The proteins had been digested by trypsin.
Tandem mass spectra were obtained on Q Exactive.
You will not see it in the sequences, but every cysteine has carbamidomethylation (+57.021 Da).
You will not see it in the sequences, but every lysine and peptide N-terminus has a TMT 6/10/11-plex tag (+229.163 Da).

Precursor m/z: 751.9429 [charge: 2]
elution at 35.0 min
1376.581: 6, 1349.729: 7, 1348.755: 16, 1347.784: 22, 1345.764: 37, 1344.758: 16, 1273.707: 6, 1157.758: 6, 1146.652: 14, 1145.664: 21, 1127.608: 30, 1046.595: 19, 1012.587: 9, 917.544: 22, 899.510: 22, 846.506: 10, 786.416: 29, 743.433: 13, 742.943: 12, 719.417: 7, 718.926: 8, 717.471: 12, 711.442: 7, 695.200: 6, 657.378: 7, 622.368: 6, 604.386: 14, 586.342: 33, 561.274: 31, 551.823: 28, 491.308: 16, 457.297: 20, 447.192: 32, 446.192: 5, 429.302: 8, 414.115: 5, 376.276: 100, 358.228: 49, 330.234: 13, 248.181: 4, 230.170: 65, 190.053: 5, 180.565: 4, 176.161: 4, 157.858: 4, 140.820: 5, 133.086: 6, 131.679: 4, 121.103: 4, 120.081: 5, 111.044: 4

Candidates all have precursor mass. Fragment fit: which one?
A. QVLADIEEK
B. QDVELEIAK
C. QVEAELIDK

Answer: C

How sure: near certain, 99%
Assigned peaks:
ion	m/z
y1	376.276
whole tag	230.170
b1	358.228
b3	586.342
b8	1127.608
b5	786.416
b6	899.510
y6	917.544
y8	1145.664
b2	457.297
y7	1046.595
y2	491.308
y3	604.386
a1	330.234
parent-NH3^2+	743.433
y4	717.471
parent-H2O^2+	742.943
y5	846.506
b7	1012.587
a2	429.302
b4	657.378